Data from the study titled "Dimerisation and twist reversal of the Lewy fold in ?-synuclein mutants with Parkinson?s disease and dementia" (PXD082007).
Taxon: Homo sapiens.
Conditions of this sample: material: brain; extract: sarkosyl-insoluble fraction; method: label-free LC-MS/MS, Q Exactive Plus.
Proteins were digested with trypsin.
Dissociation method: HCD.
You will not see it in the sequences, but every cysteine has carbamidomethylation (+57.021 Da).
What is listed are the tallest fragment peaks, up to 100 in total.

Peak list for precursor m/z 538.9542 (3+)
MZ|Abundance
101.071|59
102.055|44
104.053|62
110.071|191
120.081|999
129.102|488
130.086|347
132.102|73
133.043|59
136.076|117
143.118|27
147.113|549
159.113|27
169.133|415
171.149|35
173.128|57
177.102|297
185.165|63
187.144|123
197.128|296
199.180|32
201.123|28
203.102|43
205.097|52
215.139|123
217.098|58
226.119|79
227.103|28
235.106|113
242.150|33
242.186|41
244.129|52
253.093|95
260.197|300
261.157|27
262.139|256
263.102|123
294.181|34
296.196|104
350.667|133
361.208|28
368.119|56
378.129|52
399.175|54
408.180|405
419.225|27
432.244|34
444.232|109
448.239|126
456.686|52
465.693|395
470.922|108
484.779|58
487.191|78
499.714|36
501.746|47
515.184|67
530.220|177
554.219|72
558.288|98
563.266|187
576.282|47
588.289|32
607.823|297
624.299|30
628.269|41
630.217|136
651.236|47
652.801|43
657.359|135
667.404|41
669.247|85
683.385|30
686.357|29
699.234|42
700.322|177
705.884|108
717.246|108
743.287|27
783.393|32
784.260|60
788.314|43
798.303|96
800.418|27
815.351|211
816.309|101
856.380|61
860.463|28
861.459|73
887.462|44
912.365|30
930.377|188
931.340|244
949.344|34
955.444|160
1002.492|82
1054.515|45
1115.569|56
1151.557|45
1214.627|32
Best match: GFPVVLDSPRDGN[+0.9840]LK
Reliability: 98%
Molecular formula: C72H115N19O23
Theoretical neutral mass: 1613.8413 Da
Precursor mass error: -0.3 ppm
Cleavages seen: 10 of 14
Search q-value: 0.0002
Taxon: Homo sapiens
Precursor neutral mass: 1613.841 Da
Stretches of unproven order: G1-F2, P9-D11, G12-N13
Fragment matches:
147.113: y1
260.197: y2
432.244: y4
800.418: y7
887.462: y8
444.232: y8++
1002.492: y9
501.746: y9++
1115.569: y10
558.288: y10++
1214.627: y11
607.823: y11++
657.359: y12++
705.884: y13++
470.922: y13+++
205.097: b2
129.102: y1-H2O
130.086: y1-NH3
242.186: y2-H2O
783.393: y7-NH3
177.102: a2
296.196: internal PVV
120.081: Imm-F